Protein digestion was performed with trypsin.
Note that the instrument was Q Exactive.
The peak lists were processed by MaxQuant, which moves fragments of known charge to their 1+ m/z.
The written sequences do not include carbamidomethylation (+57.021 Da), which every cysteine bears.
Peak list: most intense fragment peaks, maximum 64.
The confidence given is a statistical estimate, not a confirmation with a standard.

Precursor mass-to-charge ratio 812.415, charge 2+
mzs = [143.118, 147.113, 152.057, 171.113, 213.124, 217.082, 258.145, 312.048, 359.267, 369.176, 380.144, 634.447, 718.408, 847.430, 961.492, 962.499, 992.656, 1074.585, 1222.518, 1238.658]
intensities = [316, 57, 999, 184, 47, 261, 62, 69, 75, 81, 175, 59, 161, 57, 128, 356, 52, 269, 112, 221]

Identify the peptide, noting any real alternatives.
AVSEYLNETGSNIVK, probability 99%

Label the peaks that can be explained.
a2: 143.118
y10: 1074.585
b2: 171.113
internal SEY: 380.144
y7: 718.408
y9: 961.492
b4-H2O: 369.176
y3: 359.267
b3: 258.145
y1: 147.113

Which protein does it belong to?
Cullin-3 (cul-3, Q17391), residues 322 to 336.

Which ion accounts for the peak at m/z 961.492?
m/z 961.492 is assigned as y9, that is, the last 9 residues (NETGSNIVK), charge 1+.

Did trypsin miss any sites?
Missed cleavages: none.